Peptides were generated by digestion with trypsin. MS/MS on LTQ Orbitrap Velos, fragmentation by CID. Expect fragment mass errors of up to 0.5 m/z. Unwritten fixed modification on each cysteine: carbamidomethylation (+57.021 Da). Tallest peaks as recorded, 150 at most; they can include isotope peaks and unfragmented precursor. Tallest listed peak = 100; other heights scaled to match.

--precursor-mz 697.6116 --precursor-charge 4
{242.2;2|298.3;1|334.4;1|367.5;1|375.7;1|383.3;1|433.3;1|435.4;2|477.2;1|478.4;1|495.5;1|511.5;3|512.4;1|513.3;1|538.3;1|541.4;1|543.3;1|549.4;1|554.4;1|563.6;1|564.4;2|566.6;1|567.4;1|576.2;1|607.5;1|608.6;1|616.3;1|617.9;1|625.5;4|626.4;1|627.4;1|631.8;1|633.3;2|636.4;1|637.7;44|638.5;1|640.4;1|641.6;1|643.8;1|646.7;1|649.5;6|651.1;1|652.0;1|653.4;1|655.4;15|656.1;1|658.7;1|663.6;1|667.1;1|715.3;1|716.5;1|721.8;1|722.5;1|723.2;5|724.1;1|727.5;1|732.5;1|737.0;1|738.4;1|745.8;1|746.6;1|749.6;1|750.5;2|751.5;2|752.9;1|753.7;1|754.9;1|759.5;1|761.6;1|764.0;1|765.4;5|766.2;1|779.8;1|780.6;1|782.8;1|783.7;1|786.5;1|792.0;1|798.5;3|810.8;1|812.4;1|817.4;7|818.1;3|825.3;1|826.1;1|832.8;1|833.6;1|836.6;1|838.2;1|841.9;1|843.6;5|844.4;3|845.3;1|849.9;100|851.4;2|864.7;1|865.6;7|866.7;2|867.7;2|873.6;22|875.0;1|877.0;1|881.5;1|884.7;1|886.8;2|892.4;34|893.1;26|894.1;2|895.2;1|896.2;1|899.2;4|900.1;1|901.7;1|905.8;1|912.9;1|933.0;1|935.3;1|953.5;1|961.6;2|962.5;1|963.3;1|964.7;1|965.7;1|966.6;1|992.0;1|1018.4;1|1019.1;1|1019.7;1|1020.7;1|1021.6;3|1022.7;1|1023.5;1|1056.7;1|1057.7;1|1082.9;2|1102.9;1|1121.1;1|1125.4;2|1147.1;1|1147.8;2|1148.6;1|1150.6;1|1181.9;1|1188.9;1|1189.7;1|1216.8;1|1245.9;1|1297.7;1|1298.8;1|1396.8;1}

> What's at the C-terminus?
The residue is arginine (R).

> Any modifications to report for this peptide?
Affirmative: a heavy SILAC label on K10 and a heavy SILAC label on R24.

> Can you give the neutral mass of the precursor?
Evaluating 4 × (m/z − 1.00728) gives 2786.417 Da.

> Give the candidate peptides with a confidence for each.
IGAPGVEEIK[Label:13C(6)15N(2)]NNLFFEGVDWEHIR[Label:13C(6)15N(4)]
Confidence in the match: very high
Alternative assignments: nothing close

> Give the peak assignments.
* 435.4 = y3
* 750.5 = y5
* 865.6 = y6
* 1021.6 = y8
* 511.5 = y8 2+
* 649.5 = y10 2+
* 723.2 = y11 2+
* 893.1 = y14 2+
* 765.4 = y18 3+
* 798.5 = y19 3+
* 817.4 = y20 3+
* 849.9 = y21 3+
* 873.6 = y22 3+
* 892.4 = y23 3+
* 1022.7 = y8 M+1

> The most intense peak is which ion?
That's y21 3+ at m/z 849.9, in other words the last 21 residues (PGVEEIKNNLFFEGVDWEHIR), charge 3+.

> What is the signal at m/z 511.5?
m/z 511.5 is due to y8 2+, that is, the last 8 residues (GVDWEHIR), charge 2+.